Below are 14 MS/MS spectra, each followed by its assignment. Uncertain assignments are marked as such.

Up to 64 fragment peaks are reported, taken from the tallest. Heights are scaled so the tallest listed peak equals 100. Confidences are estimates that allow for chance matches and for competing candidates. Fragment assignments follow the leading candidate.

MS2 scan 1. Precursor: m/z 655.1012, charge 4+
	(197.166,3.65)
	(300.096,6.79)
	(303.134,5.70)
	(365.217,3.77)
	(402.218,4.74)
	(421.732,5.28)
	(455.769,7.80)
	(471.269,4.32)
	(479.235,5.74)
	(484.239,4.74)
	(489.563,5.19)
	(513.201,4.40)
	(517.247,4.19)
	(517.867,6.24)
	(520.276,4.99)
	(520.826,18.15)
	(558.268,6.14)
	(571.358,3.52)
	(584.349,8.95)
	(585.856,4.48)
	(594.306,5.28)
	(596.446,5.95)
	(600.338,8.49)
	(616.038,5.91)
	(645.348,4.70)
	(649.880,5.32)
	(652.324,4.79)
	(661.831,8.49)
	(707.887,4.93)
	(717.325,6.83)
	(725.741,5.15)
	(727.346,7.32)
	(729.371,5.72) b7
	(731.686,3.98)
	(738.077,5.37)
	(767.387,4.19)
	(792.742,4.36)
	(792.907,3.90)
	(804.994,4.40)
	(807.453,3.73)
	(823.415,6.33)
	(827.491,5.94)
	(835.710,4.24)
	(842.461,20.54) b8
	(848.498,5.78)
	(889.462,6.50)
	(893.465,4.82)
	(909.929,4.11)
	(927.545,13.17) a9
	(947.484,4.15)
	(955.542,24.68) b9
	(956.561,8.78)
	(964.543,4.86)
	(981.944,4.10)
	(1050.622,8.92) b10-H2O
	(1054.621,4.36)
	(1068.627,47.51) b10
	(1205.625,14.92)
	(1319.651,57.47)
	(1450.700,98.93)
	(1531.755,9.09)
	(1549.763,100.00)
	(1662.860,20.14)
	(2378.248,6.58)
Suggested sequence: TPSISWGLLLLAGLC[+57.0215]C[+57.0215]LVPSFLAE
Match probability: 0.60

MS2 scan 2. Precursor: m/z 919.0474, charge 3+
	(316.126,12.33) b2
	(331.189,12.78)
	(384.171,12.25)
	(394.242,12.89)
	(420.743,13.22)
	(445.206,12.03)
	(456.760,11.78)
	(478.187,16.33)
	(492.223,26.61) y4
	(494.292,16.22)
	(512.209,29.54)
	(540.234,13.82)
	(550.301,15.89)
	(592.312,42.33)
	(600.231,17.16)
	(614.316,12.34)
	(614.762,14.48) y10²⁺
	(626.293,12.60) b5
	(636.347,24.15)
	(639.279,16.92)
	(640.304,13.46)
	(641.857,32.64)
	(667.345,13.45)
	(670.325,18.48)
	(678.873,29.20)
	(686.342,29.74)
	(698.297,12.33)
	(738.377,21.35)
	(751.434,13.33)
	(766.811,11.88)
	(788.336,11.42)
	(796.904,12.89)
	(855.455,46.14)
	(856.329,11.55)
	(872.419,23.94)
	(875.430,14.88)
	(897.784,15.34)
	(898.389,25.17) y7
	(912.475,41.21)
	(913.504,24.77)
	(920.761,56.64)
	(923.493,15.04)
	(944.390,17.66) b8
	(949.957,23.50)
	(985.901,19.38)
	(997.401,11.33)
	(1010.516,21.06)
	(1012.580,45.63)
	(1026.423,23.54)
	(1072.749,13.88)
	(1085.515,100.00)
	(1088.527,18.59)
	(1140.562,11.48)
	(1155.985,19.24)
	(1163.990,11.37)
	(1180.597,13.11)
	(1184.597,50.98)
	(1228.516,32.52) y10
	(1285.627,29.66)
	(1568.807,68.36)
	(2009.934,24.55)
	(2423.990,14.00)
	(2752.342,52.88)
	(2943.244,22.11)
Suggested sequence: EWNPVC[+57.0215]GTN[+0.9840]GFTYSNEC[+57.0215]VFC[+57.0215]NAK
Match probability: 0.60
Other possibilities: EWNPVC[+57.0215]GTNGFTYSNEC[+57.0215]VFC[+57.0215]NAK as its M+1 isotope (0.05)

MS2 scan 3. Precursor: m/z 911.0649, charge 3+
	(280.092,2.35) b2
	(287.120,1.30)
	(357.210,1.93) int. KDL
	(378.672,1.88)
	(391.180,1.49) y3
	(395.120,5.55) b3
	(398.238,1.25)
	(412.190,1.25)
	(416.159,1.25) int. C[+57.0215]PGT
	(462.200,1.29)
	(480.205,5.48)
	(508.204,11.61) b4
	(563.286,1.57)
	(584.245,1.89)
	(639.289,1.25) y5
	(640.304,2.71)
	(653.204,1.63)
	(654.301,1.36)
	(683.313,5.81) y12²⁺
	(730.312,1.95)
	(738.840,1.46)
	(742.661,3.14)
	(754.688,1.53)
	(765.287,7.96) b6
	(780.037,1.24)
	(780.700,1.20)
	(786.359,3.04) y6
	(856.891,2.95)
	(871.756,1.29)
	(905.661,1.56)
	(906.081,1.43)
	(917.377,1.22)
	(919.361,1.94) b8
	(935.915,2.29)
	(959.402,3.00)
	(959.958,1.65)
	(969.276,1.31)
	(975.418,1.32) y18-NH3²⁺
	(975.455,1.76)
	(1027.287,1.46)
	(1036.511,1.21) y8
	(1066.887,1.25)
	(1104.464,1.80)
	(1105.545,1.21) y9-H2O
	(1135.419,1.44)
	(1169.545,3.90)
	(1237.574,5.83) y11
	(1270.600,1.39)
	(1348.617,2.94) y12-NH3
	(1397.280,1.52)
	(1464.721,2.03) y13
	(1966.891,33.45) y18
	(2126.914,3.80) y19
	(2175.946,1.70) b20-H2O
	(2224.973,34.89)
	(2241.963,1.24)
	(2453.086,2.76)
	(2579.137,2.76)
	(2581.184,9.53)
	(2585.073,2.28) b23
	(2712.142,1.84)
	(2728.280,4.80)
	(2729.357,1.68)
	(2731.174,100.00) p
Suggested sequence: C[+47.9847]KDLPC[+57.0215]PGTC[+57.0215]SVQGGSHIFTFDEK
Match probability: 0.85
Mods: trioxidation on C1, carbamidomethylation on C6 and carbamidomethylation on C10; Molecular formula: C114H175N31O41S3; Precursor mass error: +0.2 ppm; Organism: Mus musculus

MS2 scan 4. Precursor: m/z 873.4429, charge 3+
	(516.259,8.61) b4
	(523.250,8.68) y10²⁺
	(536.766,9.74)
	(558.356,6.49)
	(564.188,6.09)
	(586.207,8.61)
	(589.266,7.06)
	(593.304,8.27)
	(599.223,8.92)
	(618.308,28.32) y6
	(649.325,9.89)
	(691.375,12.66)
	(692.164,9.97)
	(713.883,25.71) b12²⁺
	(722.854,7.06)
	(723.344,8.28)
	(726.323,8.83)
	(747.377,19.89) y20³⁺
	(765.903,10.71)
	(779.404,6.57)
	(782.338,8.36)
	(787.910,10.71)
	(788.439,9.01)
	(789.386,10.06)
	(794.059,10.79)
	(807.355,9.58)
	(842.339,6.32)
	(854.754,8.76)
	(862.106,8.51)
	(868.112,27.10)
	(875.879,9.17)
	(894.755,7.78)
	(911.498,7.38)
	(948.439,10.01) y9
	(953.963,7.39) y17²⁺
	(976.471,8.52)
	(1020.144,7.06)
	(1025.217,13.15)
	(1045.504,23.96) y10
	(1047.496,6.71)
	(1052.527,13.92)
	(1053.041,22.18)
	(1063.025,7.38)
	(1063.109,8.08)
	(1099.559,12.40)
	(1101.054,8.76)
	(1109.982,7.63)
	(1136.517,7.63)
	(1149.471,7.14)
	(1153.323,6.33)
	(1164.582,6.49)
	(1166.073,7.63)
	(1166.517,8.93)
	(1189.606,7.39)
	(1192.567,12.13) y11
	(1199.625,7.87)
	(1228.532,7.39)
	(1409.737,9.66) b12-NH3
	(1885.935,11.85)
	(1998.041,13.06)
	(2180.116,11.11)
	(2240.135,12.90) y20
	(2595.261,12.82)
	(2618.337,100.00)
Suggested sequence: QLHHPVIYSTHIFPAC[+57.0215]VPDGTTK
Match probability: 0.90
Mods: carbamidomethylation on C16; Molecular formula: C119H180N32O33S; Precursor mass error: -1.6 ppm; Organism: Mus musculus

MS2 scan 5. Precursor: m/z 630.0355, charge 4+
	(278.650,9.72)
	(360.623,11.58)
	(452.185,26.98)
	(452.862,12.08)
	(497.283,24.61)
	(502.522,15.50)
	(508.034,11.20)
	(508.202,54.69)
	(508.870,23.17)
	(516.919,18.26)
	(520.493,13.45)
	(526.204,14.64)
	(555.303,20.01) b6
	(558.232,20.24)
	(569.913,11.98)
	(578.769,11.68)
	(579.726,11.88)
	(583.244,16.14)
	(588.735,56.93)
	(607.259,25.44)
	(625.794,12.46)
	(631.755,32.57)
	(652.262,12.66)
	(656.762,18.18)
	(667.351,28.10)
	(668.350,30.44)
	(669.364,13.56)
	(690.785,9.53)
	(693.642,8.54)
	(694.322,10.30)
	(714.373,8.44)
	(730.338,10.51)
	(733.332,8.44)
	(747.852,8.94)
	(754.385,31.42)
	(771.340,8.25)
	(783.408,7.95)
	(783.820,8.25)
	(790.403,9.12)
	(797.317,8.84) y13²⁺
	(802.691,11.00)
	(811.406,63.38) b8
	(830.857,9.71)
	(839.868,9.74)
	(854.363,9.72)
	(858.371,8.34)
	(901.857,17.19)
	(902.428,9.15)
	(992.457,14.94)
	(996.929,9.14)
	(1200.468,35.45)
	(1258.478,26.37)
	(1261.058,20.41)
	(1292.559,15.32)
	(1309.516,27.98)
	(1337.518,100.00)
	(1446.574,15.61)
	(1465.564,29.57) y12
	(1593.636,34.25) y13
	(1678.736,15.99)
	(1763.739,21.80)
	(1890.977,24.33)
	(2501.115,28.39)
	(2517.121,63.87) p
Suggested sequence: IGPGMVQQIQSVC[+57.0215]M[+15.9949]EC[+57.0215]QGHGER
Match probability: 0.25

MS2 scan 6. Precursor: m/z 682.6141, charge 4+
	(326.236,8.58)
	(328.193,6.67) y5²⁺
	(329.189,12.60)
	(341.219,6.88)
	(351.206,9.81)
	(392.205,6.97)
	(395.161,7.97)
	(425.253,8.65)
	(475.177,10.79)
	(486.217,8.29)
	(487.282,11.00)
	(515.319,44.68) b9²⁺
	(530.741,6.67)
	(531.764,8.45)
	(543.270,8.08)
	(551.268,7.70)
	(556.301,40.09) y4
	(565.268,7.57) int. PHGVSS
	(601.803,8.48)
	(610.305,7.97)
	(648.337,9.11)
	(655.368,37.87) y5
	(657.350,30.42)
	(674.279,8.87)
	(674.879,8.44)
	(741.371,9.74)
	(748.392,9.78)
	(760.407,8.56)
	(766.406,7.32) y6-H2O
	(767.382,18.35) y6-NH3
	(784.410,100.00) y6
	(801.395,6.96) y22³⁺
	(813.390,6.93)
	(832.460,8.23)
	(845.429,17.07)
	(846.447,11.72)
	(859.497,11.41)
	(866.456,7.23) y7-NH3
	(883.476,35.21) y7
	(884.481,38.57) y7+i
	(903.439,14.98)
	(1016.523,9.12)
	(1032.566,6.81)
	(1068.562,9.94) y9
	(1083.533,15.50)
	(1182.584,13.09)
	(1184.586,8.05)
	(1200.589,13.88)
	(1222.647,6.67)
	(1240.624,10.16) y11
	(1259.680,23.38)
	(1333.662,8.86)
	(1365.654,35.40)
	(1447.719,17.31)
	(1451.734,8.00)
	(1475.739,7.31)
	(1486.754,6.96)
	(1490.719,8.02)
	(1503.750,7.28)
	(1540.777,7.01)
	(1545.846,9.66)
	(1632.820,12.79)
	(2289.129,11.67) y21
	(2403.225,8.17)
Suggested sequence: LVLLAERPHGVSSQGN[+0.9840]GQVEVMLHR
Match probability: 0.80

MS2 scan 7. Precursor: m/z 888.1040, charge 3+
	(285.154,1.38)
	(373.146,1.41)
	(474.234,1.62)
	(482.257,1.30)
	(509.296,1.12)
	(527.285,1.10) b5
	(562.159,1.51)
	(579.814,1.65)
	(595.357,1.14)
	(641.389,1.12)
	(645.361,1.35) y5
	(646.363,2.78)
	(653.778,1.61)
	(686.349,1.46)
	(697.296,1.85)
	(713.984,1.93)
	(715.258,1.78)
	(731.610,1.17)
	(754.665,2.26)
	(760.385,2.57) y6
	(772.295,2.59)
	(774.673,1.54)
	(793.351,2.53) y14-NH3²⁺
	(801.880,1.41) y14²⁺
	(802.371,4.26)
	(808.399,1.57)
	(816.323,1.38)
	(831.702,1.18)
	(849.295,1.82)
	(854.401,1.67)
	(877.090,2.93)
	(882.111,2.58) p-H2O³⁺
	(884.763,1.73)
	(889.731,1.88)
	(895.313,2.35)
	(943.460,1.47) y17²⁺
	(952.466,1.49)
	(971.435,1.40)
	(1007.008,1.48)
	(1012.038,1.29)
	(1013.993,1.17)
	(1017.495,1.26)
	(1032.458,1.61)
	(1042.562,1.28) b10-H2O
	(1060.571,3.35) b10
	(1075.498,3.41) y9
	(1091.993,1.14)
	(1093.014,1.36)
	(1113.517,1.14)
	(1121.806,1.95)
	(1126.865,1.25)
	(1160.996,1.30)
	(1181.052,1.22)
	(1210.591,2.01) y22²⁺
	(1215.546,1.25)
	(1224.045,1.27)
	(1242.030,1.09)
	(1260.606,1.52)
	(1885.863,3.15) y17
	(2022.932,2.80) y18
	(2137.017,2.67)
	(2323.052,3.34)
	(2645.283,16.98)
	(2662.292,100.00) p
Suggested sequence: EIGNLLHPSVPISN[+0.9840]DEDADNKVER
Match probability: 0.70

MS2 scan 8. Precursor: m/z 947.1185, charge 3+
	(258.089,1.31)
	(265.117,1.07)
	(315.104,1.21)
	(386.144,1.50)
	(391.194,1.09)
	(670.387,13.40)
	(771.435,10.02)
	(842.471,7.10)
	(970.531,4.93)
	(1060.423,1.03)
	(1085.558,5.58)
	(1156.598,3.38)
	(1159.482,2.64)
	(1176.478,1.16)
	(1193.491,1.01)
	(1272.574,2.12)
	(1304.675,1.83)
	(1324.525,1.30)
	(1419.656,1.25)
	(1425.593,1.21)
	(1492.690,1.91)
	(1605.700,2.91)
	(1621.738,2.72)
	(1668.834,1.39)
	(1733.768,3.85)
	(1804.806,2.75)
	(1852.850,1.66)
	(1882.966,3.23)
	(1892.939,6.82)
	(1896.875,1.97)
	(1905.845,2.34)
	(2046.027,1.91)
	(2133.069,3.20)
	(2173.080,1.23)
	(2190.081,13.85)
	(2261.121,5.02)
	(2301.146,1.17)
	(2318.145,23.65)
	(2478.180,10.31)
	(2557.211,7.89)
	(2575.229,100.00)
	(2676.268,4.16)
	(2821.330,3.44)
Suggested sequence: unassigned

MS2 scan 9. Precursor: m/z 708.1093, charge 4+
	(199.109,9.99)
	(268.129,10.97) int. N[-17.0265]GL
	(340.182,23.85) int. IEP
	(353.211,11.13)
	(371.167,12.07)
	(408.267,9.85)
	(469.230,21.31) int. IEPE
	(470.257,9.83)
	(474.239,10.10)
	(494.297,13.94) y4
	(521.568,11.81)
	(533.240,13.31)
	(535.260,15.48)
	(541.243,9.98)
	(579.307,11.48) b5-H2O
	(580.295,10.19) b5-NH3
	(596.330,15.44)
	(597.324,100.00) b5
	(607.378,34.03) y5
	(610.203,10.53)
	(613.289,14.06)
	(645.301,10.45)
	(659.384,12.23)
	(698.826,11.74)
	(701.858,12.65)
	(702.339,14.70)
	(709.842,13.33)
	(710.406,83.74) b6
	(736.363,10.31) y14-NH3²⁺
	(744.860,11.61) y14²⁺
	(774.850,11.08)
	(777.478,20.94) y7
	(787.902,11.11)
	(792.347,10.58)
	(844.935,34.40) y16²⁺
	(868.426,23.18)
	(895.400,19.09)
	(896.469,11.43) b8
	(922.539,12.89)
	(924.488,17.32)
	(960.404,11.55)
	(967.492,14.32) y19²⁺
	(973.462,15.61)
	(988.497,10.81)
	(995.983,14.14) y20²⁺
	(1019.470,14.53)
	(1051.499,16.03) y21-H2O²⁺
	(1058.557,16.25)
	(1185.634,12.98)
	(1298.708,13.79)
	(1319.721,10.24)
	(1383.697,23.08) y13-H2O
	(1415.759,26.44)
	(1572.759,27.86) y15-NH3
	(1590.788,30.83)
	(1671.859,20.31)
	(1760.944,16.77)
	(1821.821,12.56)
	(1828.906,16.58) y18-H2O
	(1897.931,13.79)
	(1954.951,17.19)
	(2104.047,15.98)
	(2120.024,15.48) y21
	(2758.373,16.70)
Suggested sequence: KIEPELEGSSAVTSHDSSTN[-17.0265]GLISFIK
Match probability: 0.35

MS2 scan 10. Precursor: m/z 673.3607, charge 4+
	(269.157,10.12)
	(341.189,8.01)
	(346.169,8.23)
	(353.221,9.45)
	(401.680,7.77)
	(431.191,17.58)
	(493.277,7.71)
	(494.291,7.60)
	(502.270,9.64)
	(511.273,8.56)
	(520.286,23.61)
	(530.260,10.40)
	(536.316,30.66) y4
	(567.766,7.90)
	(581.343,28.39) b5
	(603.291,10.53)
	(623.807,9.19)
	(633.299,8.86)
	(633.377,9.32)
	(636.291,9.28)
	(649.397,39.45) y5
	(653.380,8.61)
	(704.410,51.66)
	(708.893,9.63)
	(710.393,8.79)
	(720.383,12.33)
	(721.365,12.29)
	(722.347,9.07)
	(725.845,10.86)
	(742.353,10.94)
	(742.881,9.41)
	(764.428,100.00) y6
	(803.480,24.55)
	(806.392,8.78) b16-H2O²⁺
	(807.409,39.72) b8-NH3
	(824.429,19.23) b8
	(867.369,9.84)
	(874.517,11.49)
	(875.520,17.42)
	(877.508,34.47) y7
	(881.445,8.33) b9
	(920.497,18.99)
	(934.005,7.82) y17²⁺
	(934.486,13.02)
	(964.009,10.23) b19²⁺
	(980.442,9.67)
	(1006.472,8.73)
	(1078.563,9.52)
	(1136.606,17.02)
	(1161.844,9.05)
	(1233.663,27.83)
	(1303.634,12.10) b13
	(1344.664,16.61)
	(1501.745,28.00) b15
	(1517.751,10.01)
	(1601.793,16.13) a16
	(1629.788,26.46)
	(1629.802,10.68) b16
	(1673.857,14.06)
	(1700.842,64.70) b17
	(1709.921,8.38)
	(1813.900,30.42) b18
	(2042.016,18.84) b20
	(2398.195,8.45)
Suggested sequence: RPVIN[+0.9840]AGDGVGEHPTQALLDIFTIR
Match probability: 0.85
Mods: deamidation on N5; Molecular formula: C119H192N34O37; Precursor mass error: -1.9 ppm; Organism: Mus musculus

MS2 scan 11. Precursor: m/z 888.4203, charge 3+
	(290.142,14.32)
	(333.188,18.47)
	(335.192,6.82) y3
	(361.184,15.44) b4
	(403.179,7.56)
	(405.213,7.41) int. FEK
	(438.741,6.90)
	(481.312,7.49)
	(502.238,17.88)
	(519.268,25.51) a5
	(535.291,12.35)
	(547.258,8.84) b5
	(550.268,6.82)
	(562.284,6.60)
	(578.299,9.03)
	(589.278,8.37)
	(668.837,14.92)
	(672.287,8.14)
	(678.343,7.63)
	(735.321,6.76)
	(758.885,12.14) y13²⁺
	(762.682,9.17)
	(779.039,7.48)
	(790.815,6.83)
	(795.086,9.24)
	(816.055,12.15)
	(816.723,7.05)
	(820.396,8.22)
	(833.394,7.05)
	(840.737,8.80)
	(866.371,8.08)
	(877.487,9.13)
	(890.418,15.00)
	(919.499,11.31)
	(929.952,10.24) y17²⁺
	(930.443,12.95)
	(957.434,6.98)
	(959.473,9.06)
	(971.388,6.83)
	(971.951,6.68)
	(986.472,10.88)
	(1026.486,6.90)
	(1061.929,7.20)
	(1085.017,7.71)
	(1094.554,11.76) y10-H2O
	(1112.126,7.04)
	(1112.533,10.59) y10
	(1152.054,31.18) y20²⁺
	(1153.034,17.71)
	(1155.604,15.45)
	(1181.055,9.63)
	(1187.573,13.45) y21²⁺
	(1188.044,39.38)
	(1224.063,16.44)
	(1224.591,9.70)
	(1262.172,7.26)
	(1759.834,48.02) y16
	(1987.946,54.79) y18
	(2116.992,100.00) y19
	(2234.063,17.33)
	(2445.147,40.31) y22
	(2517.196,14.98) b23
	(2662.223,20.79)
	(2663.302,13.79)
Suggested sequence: FAAAWEEVGDAFEKEETFALSSTK
Match probability: 0.90
Mods: none; Molecular formula: C121H175N27O41; Precursor mass error: -1.8 ppm; Organism: Mus musculus

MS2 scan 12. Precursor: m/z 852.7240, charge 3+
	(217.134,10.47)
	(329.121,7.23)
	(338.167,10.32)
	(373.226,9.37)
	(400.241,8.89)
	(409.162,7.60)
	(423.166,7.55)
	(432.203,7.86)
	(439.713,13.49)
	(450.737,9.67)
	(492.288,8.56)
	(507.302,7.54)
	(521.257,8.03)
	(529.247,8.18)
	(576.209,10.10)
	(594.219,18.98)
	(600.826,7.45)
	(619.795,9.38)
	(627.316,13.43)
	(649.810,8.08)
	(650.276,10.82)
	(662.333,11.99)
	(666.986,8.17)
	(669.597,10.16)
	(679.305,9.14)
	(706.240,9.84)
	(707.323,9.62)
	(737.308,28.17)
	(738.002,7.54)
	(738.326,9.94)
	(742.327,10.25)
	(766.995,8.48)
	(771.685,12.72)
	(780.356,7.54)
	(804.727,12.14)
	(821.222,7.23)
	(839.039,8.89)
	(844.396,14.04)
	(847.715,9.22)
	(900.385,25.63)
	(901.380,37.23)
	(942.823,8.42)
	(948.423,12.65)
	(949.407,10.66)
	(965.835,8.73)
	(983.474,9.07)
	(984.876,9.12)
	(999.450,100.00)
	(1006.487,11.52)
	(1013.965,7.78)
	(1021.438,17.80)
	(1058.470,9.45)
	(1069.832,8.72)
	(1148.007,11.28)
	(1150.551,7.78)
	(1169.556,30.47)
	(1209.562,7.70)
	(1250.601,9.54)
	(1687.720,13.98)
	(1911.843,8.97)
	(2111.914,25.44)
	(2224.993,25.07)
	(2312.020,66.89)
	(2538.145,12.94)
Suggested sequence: no confident match

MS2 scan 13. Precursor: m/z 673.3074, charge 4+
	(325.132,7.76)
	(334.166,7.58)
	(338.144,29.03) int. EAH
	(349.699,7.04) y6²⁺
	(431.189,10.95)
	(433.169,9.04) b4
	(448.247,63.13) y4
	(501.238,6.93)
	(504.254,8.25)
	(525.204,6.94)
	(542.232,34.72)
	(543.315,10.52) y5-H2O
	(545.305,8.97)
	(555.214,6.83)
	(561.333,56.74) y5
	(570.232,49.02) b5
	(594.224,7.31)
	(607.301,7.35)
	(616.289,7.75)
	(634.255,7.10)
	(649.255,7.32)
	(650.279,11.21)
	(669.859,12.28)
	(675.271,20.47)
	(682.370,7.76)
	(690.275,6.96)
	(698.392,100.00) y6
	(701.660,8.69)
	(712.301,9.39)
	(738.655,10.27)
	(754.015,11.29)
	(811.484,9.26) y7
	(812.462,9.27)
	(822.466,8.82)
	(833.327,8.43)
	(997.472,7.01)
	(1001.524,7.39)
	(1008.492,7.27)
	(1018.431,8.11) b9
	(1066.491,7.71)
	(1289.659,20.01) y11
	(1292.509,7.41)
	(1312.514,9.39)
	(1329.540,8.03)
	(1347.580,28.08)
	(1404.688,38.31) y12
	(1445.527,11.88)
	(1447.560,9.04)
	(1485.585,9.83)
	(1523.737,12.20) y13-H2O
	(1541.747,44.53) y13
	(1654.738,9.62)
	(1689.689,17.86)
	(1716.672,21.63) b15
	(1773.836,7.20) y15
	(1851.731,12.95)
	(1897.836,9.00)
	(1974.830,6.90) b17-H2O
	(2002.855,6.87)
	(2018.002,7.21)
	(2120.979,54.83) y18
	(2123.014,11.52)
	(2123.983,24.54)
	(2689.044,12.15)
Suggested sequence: TMEAHPYSTMHN[+0.9840]SNNYLHLSVSR
Match probability: 0.95
Mods: deamidation on N12; Molecular formula: C114H172N34O38S2; Precursor mass error: -0.3 ppm; Organism: Mus musculus

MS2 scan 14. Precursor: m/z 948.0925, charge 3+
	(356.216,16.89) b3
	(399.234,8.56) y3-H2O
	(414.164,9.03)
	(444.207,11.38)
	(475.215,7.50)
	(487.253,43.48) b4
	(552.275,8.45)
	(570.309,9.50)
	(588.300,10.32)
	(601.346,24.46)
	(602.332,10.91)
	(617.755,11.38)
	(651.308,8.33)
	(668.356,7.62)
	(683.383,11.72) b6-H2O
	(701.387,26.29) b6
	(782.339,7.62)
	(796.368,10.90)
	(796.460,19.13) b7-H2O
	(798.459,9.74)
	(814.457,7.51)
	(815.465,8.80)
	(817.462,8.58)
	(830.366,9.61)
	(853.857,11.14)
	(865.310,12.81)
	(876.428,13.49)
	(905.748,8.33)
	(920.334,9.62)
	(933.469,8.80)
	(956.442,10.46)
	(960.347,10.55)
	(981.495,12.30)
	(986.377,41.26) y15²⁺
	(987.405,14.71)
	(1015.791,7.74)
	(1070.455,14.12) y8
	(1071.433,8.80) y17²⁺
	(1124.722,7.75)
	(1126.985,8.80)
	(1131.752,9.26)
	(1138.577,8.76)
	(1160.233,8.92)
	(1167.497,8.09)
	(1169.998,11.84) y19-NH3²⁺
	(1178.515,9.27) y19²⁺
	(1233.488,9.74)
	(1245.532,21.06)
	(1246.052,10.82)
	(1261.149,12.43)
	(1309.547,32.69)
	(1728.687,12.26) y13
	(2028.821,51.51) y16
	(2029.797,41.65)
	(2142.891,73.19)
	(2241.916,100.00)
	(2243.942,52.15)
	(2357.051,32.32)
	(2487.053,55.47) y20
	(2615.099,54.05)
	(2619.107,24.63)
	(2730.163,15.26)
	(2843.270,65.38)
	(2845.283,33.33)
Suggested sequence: IIEMITIGDQPFNDYDYC[+57.0215]NTELR with a sodium ion in place of a proton (+21.982 Da); the site is not settled
Match probability: 0.40

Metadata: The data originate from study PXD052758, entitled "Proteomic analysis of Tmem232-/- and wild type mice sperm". Sample from Mus musculus. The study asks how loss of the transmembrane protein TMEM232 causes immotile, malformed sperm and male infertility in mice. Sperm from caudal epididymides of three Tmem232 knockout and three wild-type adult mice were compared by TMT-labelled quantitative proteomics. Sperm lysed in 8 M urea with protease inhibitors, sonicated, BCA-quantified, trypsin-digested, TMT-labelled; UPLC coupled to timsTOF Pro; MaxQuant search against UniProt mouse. enzyme=trypsin. Instrument used: timsTOF Pro. Multiply charged fragments may be listed at their singly charged m/z, since the data were charge-deconvoluted.